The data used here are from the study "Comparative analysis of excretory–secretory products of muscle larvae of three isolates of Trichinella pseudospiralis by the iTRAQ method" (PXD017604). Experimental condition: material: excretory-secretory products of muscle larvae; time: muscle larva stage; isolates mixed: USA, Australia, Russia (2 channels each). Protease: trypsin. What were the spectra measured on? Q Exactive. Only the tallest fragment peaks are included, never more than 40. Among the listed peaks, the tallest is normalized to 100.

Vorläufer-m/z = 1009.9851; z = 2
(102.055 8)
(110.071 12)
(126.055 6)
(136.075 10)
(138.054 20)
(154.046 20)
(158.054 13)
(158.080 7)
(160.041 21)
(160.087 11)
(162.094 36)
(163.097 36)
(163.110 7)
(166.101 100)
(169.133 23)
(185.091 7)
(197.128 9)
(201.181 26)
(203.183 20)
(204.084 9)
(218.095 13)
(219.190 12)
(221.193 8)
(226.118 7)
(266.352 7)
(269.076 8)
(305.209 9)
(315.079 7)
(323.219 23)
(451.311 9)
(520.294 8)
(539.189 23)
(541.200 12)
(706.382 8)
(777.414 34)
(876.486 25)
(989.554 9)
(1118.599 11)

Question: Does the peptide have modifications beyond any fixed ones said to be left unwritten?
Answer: Yes, it is modified: an iTRAQ 8-plex tag on the N-terminus and methylthio (MMTS) blocking on C13.

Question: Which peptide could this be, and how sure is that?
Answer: [iTRAQ8plex]-SQWAVIEDQPVFC[Methylthio]F (99%)

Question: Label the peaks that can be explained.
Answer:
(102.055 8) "Imm-E"
(110.071 12) "unknown"
(126.055 6) "unknown"
(136.075 10) "unknown"
(138.054 20) "unknown"
(154.046 20) "unknown"
(158.054 13) "unknown"
(158.080 7) "unknown"
(160.041 21) "unknown"
(160.087 11) "unknown"
(162.094 36) "unknown"
(163.097 36) "unknown"
(163.110 7) "unknown"
(166.101 100) "unknown"
(169.133 23) "unknown"
(185.091 7) "unknown"
(197.128 9) "unknown"
(201.181 26) "unknown"
(203.183 20) "unknown"
(204.084 9) "unknown"
(218.095 13) "unknown"
(219.190 12) "unknown"
(221.193 8) "unknown"
(226.118 7) "unknown"
(266.352 7) "unknown"
(269.076 8) "unknown"
(305.209 9) "tag ion"
(315.079 7) "y2"
(323.219 23) "unknown"
(451.311 9) "unknown"
(520.294 8) "b2"
(539.189 23) "unknown"
(541.200 12) "unknown"
(706.382 8) "b3"
(777.414 34) "b4"
(876.486 25) "b5"
(989.554 9) "b6"
(1118.599 11) "b7"

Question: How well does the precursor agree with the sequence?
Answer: Referenced to the computed m/z of 1009.9865, the error is -1.4 ppm.

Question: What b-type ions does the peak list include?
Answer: b2, b3, b4, b5, b6 and b7.

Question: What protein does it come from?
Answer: 38 kDa excretory/secretory protein (Q8MTB3), residues 290 to 303 (other genes whose proteins hold it: 2).

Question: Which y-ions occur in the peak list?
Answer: y2.